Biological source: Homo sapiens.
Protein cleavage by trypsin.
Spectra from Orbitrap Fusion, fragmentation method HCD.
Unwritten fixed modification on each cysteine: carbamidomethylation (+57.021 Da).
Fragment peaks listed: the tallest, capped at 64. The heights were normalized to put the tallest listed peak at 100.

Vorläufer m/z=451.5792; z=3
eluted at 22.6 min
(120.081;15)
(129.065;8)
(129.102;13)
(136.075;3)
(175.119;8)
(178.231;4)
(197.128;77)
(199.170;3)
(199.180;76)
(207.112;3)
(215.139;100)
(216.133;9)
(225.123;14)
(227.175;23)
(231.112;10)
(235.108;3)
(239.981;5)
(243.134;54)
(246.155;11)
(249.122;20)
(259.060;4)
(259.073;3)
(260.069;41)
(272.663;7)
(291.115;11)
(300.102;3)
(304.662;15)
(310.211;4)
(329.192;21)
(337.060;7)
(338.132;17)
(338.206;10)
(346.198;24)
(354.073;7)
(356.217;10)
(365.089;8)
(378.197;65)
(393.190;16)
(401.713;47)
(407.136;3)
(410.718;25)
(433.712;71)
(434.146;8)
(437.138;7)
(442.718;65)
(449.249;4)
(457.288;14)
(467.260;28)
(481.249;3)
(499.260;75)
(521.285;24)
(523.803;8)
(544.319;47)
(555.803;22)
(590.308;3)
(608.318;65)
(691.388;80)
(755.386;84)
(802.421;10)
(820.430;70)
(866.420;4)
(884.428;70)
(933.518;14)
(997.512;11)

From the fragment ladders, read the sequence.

The neutral mass is 1351.716 Da for the 3+ precursor at m/z 451.5792.

The y ladder begins at 19.018 (water plus a proton) and is read from the C-terminus:
y1 175.119: +156.101 = R
y2 246.155: +71.036 = A
y3 393.190: +147.035 = M(+15.99)
y4 521.285: +128.095 = K
y5 608.318: +87.033 = S
y6 755.386: +147.068 = F
y7 884.428: +129.042 = E
y8 997.512: +113.084 = L/I
MH+ exceeds the last y ion by 355.21, corresponding to a gap that this step does not resolve

Reading the b ions from the N-terminus, with a proton (1.007) as the start:
b2 243.134: +242.127 = a mass that would fit E + L/I, or K + N
b3 356.217: +113.083 = L/I

From these steps alone: [242.127]LLEFSKM[Oxidation]AR. Leu and Ile weigh the same, so both are written L.

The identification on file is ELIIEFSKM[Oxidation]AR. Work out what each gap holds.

242.127 = EL (calculated 242.127)
Calculated mass 1351.717 Da; observed 1351.716 Da.

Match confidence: very strong
Assignments:
mz,ion
175.119,y(1) +R
246.155,y(2) +A
393.190,y(3) +M[Oxidation]
521.285,y(4) +K
608.318,y(5) +S
304.662,y(5)(2+)
755.386,y(6) +F
378.197,y(6)(2+)
884.428,y(7) +E
442.718,y(7)(2+)
997.512,y(8) +I
499.260,y(8)(2+)
555.803,y(9)(2+) +I
243.134,b(2) +EL
356.217,b(3) +I
329.192,y(3)-CH4SO
457.288,y(4)-CH4SO
544.319,y(5)-CH4SO
590.308,y(5)-H2O
272.663,y(5)-CH4SO(2+)
691.388,y(6)-CH4SO
346.198,y(6)-CH4SO(2+)
820.430,y(7)-CH4SO
866.420,y(7)-H2O
410.718,y(7)-CH4SO(2+)
433.712,y(7)-H2O(2+)
933.518,y(8)-CH4SO
467.260,y(8)-CH4SO(2+)
523.803,y(9)-CH4SO(2+)
225.123,b(2)-H2O
338.206,b(3)-H2O
215.139,a(2)
199.180,int(LI-CO)
207.112,int(FS-CO)
216.133,int(SK)
227.175,int(LI)
235.108,int(FS)
120.081,Imm-F